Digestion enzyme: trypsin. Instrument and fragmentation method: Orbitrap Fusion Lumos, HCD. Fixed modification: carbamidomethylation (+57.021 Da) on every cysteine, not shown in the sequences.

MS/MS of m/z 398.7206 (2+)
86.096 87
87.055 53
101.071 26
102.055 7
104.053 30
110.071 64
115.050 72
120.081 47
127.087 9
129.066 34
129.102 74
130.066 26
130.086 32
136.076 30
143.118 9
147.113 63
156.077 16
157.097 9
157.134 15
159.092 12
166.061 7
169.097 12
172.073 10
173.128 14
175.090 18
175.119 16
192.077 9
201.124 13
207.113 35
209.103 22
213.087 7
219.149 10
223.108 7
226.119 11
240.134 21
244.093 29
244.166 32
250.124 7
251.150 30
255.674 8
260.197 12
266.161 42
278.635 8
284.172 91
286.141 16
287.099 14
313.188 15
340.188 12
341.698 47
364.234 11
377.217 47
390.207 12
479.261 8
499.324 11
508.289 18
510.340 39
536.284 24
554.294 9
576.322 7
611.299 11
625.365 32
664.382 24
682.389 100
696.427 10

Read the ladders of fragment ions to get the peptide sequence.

The uncharged mass of the precursor at m/z 398.7206 (2+) is 795.427 Da.

y ladder from the C-terminus, baseline water + proton = 19.018:
y1 147.113: +128.095 = K
y2 284.172: +137.059 = H
y4 510.340: +226.168 = a gap consistent with L/I + L/I
y5 625.365: +115.025 = D
y6 682.389: +57.024 = G
From the final y ion to the whole peptide (MH+): 114.04 = a gap consistent with N, or G + G

The b series is read from the N-terminus and starts from a proton (1.007):
b(n) 115.050: +114.043 = a gap consistent with N, or G + G
b(n) 172.073: +57.023 = G
b(n) 287.099: +115.026 = D

Together the steps give {114.043}GD{226.168}HK, with each open stretch written as its mass.

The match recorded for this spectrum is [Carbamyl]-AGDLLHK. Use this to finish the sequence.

[Carbamyl]-A accounts for the 114.043 gap (calc. 114.043).
LL accounts for the 226.168 gap (calc. 226.168).
Total: 795.424 Da calculated, 795.427 Da from the precursor.

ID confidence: 0.90
Peak identities: y6 = 682.389, y2 = 284.172, immonium L/I = 86.096, y1-18 = 129.102, b1 = 115.050, immonium H = 110.071, y1 = 147.113, a1 = 87.055, y6^2 = 341.698, y2-18 = 266.161, y4 = 510.340, y5 = 625.365, y1-17 = 130.086, internal LH = 251.150, y6-18 = 664.382, internal GDL = 286.141, y5^2 = 313.188, b3 = 287.099, prec-17^2 = 390.207, internal LLH = 364.234, b2 = 172.073, y4^2 = 255.674, internal DLLH = 479.261